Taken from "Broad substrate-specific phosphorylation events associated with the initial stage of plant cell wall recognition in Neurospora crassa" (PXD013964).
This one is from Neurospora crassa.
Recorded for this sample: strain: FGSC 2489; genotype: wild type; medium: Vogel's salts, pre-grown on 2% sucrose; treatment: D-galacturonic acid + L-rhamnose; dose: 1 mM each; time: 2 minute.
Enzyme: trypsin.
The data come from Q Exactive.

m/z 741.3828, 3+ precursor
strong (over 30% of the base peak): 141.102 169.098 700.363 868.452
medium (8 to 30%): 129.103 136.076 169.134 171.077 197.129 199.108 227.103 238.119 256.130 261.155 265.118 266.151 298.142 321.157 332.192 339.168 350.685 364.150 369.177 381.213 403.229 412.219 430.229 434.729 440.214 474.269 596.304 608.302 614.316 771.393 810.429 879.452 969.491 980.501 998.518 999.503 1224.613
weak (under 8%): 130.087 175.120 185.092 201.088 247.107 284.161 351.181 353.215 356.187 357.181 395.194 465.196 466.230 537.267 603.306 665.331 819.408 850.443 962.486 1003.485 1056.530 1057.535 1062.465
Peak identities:
129.103,y1-H2O
130.087,y1-NH3
141.102,int PA-CO
169.098,int PA
169.134,int PV-CO
185.092,int PS
197.129,int PV
199.108,int TP
201.088,int AE
227.103,int PE
238.119,int PAS-H2O
256.130,int PAS
261.155,y3
266.151,int PAP
284.161,int SPV
332.192,y4
350.685,y8++
356.187,b7++
369.177,int APEA
381.213,int PSPV
395.194,int PAPE
403.229,y5
412.219,b4-H2O
430.229,b4
434.729,y10++
440.214,int PEAAA
466.230,int PAPEA
474.269,y6
537.267,int PAPEAA
596.304,b6-H2O
603.306,y7
614.316,b6
700.363,y8
771.393,y9
810.429,b8
850.443,y10-H2O
868.452,y10
879.452,b9-H2O
969.491,y11
980.501,b10-H2O
998.518,b10
1003.485,y22-NH3++
1056.530,y12
1057.535,y12 M+1
1224.613,y14
Possible identities:
  KAETPSPVSTPASTPAPEAAAGGK	near certain, 99%
Modifications: none
Elemental formula: C95H156N26O35
Theoretical neutral mass: 2221.1226 Da
Mass error: +1.8 ppm
Matched intensity: 82%
Bond coverage: 15 of 23
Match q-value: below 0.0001
Protein match: Eukaryotic translation initiation factor 5B (NCU05270, Q7S829)
Protein positions: 195-218
Species: Neurospora crassa
Observed mass: 2221.127 Da
Residues whose order the peaks leave open: K1-T4, P5-S6, S9-T10, P11-A12, G22-K24